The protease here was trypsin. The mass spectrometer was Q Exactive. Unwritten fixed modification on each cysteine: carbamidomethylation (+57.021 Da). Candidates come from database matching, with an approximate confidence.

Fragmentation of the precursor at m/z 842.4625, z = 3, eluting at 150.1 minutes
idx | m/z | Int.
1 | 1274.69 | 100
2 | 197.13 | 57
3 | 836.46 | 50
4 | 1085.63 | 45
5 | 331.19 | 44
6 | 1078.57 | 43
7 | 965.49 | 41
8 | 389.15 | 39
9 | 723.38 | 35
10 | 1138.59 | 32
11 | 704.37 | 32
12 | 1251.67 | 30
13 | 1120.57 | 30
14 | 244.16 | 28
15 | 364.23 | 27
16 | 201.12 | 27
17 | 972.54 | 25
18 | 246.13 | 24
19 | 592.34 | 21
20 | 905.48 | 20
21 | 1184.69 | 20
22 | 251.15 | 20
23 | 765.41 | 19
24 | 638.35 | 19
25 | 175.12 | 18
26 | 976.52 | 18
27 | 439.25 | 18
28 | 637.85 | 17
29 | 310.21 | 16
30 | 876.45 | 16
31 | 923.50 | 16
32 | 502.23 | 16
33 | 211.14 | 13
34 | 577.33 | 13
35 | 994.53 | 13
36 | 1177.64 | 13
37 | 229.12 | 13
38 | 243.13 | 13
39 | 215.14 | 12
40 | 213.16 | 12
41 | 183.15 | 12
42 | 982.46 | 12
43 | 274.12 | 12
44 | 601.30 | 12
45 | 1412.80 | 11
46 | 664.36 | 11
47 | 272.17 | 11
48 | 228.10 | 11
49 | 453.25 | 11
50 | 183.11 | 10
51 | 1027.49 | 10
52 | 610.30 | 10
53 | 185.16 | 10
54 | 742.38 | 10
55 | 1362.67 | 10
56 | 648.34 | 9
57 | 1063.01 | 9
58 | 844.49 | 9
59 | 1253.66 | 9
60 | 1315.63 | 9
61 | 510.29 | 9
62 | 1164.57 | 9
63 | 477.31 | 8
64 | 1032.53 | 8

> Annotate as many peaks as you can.
- y2+, 244.16
- y3+, 331.19
- y5+, 577.33
- y6+, 664.36
- y7+, 765.41
- y9+, 965.49
- y10+, 1078.57
- y11+, 1177.64
- y12+, 1274.69
- y12++, 637.85
- b2+, 251.15
- b3+, 364.23
- b4+, 477.31
- b5+, 592.34
- b6+, 723.38
- b8+, 923.50
- b9+, 994.53
- b11+, 1138.59
- b12+, 1251.67
- b8-H2O+, 905.48
- b8-H2O++, 453.25
- b9-H2O+, 976.52
- b11-H2O+, 1120.57
- internal-LS-H2O, 183.11
- internal-LP-CO, 183.15
- internal-VI-CO, 185.16
- internal-PV, 197.13
- internal-LS, 201.12
- internal-LP, 211.14
- internal-VI, 213.16
- internal-IE-CO, 215.14
- internal-ID, 229.12
- internal-IE, 243.13
- internal-LPV, 310.21
- internal-PVIE, 439.25
- internal-PVIEA, 510.29
- y12++ isotope, 638.35

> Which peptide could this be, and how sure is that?
IHLIDMLSASGLPVIEATSFVSPK (confidence 0.99)